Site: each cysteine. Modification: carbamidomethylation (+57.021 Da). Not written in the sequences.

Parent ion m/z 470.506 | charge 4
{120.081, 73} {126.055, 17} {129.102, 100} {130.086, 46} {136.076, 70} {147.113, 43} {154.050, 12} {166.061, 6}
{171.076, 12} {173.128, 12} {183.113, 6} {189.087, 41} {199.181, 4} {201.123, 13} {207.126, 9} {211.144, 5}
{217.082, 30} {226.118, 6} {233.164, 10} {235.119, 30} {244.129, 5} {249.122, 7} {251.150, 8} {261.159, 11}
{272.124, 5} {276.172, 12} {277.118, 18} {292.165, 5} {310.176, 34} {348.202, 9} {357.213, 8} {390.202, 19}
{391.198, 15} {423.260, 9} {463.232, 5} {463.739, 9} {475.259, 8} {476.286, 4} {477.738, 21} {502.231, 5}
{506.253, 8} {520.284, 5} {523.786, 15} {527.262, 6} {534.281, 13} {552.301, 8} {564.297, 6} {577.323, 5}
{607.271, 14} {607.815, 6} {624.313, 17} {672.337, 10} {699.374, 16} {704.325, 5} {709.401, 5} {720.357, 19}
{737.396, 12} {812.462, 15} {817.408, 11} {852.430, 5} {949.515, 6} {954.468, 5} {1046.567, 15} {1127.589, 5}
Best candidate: LSEFKDIPHLFEIYK [0.99]
Modifications: none
Theoretical neutral mass: 1877.9927 Da
Protein: Phosphoribulokinase/uridine kinase family protein (TDE_2289, Q73KC9)
Taxon: Treponema denticola
Ions assigned:
m/z 129.10: y1-H2O+
m/z 120.08: imm. F
m/z 136.08: imm. Y
m/z 130.09: y1-NH3+
m/z 147.11: y1+
m/z 189.09: internal-SE-CO
m/z 310.18: y2+
m/z 235.12: internal-PH
m/z 217.08: internal-SE
m/z 720.36: b6+
m/z 390.20: internal-LFE
m/z 277.12: internal-EF
m/z 624.31: internal-PHLFE
m/z 699.37: y5+
m/z 1046.57: y8+
m/z 391.20: internal-FKD
m/z 812.46: y6+
m/z 523.79: y8++
m/z 201.12: b2+
m/z 534.28: b9++
m/z 737.40: internal-PHLFEI
m/z 173.13: a2+
m/z 276.17: internal-FK
m/z 261.16: internal-LF
m/z 233.16: internal-LF-CO
m/z 423.26: y3+
m/z 207.13: internal-PH-CO
m/z 348.20: internal-IPH
m/z 552.30: y4+
m/z 357.21: internal-KDI
m/z 475.26: y7++
m/z 251.15: internal-HL
m/z 249.12: internal-EF-CO
m/z 949.52: y7+
m/z 527.26: internal-HLFE
m/z 183.11: b2-H2O+
m/z 292.17: y2-H2O+
m/z 244.13: internal-KD
m/z 211.14: internal-IP
m/z 463.23: internal-DIPH

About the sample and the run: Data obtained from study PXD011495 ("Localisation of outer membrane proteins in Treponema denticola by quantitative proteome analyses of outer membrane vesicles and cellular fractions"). Species of origin: Treponema denticola ATCC 35405. Sample conditions: strain: ATCC 35405. The proteins were cleaved with trypsin. Recorded on Q Exactive.